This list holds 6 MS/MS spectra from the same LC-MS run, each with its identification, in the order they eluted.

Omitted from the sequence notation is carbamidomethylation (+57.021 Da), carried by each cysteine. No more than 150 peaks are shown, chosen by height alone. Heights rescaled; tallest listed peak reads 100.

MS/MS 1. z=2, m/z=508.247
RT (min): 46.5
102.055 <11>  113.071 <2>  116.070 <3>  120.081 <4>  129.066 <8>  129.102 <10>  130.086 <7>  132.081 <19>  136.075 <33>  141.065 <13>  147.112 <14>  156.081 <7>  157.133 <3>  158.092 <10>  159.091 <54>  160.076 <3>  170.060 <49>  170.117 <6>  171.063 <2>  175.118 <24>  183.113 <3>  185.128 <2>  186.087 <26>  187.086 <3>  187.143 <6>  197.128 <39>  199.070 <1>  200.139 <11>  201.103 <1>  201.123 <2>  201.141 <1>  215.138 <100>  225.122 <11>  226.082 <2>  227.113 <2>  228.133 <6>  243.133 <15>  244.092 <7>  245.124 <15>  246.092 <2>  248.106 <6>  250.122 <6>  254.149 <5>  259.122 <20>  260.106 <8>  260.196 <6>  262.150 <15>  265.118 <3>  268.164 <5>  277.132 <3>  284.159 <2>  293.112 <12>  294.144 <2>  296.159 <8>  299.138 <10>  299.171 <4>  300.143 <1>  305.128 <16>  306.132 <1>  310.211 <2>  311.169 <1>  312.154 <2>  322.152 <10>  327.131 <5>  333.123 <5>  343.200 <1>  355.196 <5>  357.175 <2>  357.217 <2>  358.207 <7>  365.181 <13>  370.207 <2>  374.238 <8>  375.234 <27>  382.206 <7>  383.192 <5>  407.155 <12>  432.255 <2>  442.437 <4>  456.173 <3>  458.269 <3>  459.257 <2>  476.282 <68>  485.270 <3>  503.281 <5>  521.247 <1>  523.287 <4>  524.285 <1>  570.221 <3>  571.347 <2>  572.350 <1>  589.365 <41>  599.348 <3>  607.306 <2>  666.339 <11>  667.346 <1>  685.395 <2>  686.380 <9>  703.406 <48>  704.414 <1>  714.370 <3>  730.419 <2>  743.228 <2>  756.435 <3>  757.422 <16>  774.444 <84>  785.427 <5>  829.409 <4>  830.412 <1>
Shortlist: {"WYYENIK": 0.90}
Modifications: none | Calculated mass: 1014.4811 Da | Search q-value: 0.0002
Ions assigned: imm W (159.091); imm Y (136.075); y(1) (147.112); imm E (102.055); y(5) (666.339); y(1)-H2O (129.102); a(2) (322.152); y(3) (374.238); y(1)-NH3 (130.086); y(2) (260.196); y(4) (503.281); y(6) (829.409); y(4)-H2O (485.270); y(6) M+1 (830.412); y(5) M+1 (667.346)
Looks chimeric with: ELANLTLSR, 2+, precursor 508.79. Ions: y(1) (175.118); b(2) (243.133); y(2) (262.150); y(3) (375.234); y(4) (476.282); y(5) (589.365); y(6) (703.406); y(7) (774.444)

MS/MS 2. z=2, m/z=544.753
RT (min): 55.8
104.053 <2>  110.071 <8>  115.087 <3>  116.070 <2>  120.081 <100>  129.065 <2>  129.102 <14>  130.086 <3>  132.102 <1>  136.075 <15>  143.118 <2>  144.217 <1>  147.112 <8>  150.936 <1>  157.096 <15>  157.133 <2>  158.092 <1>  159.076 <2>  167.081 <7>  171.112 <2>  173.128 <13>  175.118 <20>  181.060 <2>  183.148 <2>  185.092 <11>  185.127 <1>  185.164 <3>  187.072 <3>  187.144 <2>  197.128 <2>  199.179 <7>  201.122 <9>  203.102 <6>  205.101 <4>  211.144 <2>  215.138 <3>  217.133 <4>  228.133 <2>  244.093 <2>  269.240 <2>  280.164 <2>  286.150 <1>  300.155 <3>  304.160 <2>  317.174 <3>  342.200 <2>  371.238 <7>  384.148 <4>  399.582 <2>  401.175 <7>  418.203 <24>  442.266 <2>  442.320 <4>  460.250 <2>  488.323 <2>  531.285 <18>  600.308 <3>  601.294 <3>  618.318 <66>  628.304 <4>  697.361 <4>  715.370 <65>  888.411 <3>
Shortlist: {"[Gln->pyro-Glu]-QDFPSINER": 0.99}
Modifications: cyclisation to pyroglutamate on the N-terminus | Calculated mass: 1087.4934 Da | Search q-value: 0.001
Ions assigned: imm F (120.081); y(5) (618.318); y(6) (715.370); y(3) (418.203); y(1) (175.118); y(4) (531.285); internal PS-CO (157.096); internal SI-CO (173.128); internal PS (185.092); internal SI (201.122); internal PS-H2O (167.081); y(3)-NH3 (401.175); y(6)-H2O (697.361); y(5)-NH3 (601.294); y(5)-H2O (600.308); y(2) (304.160); internal IN (228.133); internal NE (244.093); y(2)-H2O (286.150); y(1)-NH3 (158.092)

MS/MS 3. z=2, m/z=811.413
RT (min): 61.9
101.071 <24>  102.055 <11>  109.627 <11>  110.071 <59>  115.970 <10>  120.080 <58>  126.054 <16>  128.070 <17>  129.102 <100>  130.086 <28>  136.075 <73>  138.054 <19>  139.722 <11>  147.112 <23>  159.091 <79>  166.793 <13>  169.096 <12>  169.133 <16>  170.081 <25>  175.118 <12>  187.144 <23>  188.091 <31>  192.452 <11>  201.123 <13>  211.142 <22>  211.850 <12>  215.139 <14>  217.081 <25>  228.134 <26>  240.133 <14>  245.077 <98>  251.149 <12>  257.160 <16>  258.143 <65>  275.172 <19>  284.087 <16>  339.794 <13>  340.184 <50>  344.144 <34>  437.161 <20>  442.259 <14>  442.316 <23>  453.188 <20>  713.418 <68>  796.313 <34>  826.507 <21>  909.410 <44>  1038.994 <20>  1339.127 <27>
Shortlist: {"DEVWEHLPIEVQK": 0.99}
Modifications: none | Calculated mass: 1620.8148 Da | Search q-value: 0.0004
Ions assigned: y(1)-H2O (129.102); b(2) (245.077); imm W (159.091); y(6) (713.418); y(2)-NH3 (258.143); imm H (110.071); internal PIE (340.184); b(7) (909.410); b(6) (796.313); b(3) (344.144); y(1)-NH3 (130.086); internal VQ (228.134); a(2) (217.081); imm Q (101.071); y(1) (147.112); internal LP (211.142); y(7) (826.507); internal WEH (453.188); y(2) (275.172); y(2)-H2O (257.160); internal HL (251.149); imm E (102.055)

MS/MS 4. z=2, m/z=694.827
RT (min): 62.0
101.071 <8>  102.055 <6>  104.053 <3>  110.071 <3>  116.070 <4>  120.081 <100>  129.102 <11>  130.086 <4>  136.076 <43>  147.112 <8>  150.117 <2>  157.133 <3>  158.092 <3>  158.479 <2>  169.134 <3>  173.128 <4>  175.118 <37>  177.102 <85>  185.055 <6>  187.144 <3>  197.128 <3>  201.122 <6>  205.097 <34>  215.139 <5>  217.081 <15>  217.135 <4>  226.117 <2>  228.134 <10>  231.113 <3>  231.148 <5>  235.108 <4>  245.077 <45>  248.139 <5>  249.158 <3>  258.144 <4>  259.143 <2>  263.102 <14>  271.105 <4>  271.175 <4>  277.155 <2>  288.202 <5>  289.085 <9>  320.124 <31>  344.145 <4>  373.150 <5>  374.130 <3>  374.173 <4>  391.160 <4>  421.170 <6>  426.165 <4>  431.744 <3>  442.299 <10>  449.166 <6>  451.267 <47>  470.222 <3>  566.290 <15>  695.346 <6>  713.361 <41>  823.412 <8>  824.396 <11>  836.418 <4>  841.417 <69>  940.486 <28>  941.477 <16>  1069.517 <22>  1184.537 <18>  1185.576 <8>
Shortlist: {"GFDEVQFDYIR": 0.99}
Modifications: none | Calculated mass: 1387.6408 Da | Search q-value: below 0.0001
Ions assigned: imm F (120.081); a(2) (177.102); y(6) (841.417); y(3) (451.267); internal DE (245.077); imm Y (136.076); y(5) (713.361); y(1) (175.118); b(2) (205.097); b(3) (320.124); y(7) (940.486); y(8) (1069.517); internal DE-CO (217.081); y(4) (566.290); internal FD (263.102); y(6)-NH3 (824.396); internal VQ (228.134); imm Q (101.071); y(6)-H2O (823.412); a(4) (421.170); imm E (102.055); b(4) (449.166); y(2) (288.202); y(2)-NH3 (271.175); internal QFD (391.160); internal FD-CO (235.108); internal FDY (426.165); internal DEV (344.145); internal YI-CO (249.158); y(1)-NH3 (158.092); internal YI (277.155)

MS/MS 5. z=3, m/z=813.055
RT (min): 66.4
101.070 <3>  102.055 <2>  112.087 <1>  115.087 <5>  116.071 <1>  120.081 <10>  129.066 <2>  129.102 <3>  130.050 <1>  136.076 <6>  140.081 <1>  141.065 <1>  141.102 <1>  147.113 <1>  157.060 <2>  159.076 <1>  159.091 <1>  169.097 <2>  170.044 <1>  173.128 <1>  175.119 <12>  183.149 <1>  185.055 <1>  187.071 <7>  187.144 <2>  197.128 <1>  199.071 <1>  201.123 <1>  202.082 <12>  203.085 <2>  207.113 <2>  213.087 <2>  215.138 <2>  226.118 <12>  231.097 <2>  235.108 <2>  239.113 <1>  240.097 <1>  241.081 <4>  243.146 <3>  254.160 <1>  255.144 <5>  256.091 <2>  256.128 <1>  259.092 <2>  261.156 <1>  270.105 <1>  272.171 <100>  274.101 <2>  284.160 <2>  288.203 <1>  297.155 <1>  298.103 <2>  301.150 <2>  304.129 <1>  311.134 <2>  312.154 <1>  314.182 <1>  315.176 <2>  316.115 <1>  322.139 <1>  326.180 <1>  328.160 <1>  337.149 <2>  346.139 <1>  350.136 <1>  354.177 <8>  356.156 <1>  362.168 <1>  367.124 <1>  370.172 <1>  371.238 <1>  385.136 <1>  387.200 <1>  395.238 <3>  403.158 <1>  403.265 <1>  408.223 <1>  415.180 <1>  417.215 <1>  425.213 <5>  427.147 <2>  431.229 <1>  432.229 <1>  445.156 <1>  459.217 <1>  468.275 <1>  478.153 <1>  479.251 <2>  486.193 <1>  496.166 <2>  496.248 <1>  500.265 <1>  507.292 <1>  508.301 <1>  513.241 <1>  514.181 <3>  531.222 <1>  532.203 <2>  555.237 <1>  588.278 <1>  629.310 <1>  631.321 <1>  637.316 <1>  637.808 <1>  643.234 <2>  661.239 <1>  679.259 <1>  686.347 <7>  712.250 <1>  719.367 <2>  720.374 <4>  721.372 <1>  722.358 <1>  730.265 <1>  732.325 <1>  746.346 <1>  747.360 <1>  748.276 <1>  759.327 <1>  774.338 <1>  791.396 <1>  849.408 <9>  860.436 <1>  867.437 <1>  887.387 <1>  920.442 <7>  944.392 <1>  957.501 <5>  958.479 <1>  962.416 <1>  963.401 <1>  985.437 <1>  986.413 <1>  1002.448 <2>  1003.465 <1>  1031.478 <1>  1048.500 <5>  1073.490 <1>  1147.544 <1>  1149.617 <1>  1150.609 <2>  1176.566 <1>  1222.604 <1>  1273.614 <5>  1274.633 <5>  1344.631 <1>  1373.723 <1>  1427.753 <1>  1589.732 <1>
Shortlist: {"EEGESFSLTIAPQQAYGEIDPR": 0.90}
Modifications: none | Calculated mass: 2436.1445 Da | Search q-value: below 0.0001
Ions assigned: y(2) (272.171); internal PQ (226.118); y(1) (175.119); imm F (120.081); y(7) (849.408); internal PQQ (354.177); internal EG (187.071); y(8) (920.442); y(6) (686.347); imm Y (136.076); y(7) 2+ (425.213); y(2)-NH3 (255.144); y(9) (1048.500); y(11) (1273.614); y(13)-H2O 2+ (720.374); b(2)-H2O (241.081); imm Q (101.070); b(5)-H2O (514.181); b(3)-H2O (298.103); a(1) (102.055); internal GES (274.101); b(4)-H2O (427.147); internal DP (213.087); internal AP (169.097); internal SF-CO (207.113); internal SF (235.108); a(2) (231.097); internal LT (215.138); b(2) (259.092); internal GES-H2O (256.091); internal LT-CO (187.144); y(2)-H2O (254.160); internal LT-H2O (197.128); internal APQ (297.155); internal SFS-H2O (304.129); imm R-NH3 (112.087); y(3)-NH3 (370.172); b(3) (316.115); internal SL (201.123); b(7)-H2O (748.276); internal EG-CO (159.076); b(9)-H2O (962.416); y(10) (1176.566); y(11) 2+ (637.316); b(4) (445.156); internal SL-CO (173.128); y(9)-NH3 (1031.478); internal SFS (322.139); internal YGE (350.136); b(6)-H2O (661.239); y(3) (387.200); internal PQQAY (588.278); internal AP-CO (141.102); internal QQA (328.160); internal GEID (415.180); b(6) (679.259)

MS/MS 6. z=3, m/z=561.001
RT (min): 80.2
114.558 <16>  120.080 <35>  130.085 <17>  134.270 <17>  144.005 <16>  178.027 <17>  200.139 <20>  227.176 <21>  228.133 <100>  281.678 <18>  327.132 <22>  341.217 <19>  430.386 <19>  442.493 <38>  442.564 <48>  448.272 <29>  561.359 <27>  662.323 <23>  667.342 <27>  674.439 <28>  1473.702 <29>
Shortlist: {"INLPDGGINILISTLK": 0.90}
Modifications: none | Calculated mass: 1679.9822 Da | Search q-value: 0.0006
Ions assigned: b(2) (228.133); y(4) (448.272); y(6) (674.439); b(7) (667.342); internal IL (227.176); a(2) (200.139); b(3) (341.217); y(1)-NH3 (130.085)

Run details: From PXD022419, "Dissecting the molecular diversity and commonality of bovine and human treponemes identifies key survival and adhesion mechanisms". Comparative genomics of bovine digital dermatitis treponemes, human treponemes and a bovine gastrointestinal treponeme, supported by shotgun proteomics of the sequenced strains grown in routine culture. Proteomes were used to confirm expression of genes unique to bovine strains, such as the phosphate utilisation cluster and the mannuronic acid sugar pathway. Recorded for this sample: material: cell pellet. Digestion was done with trypsin. Analysis was carried out on Q Exactive.